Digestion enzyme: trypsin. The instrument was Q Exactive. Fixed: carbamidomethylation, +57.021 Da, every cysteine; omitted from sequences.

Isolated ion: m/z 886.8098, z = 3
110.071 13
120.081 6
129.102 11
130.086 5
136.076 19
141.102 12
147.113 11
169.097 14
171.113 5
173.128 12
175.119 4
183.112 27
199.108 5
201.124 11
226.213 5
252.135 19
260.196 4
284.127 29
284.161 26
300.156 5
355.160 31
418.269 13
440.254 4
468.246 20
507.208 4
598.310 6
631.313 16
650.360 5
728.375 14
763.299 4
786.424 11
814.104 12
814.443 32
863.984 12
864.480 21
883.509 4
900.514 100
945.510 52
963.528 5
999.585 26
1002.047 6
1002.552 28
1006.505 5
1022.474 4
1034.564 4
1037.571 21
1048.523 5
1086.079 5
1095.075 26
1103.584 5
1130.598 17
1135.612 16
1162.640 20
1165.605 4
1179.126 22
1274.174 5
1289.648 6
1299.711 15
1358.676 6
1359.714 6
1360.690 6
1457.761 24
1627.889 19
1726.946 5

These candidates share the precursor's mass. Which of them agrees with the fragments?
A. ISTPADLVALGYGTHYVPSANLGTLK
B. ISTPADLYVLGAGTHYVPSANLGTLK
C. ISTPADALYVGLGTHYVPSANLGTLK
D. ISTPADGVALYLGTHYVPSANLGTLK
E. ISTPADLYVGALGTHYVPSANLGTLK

Answer: C (ISTPADALYVGLGTHYVPSANLGTLK). Count the b and y ions that match: 15 for A, 15 for B, 21 for C, 15 for D and 15 for E.

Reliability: 99%
Ion assignments: y1 = 147.113 | y2 = 260.196 | y4 = 418.269 | y9 = 900.514 | y10 = 999.585 | y11 = 1162.640 | y12 = 1299.711 | y12++ = 650.360 | y14 = 1457.761 | y16 = 1627.889 | y16++ = 814.443 | y17 = 1726.946 | y17++ = 863.984 | y18++ = 945.510 | y19++ = 1002.047 | y20++ = 1037.571 | y21++ = 1095.075 | y22++ = 1130.598 | y23++ = 1179.126 | b2 = 201.124 | b14 = 1359.714 | y1-H2O = 129.102 | y1-NH3 = 130.086 | y8-NH3 = 786.424 | y21-H2O++ = 1086.079 | b2-H2O = 183.112 | b3-H2O = 284.161 | a2 = 173.128 | int. PA-CO = 141.102 | int. PA = 169.097 | int. GL = 171.113 | int. TP = 199.108 | int. DAL = 300.156 | int. PADA = 355.160 | int. PADAL = 468.246 | int. PADALY = 631.313 | imm H = 110.071 | imm Y = 136.076 | y17++ isotope = 864.480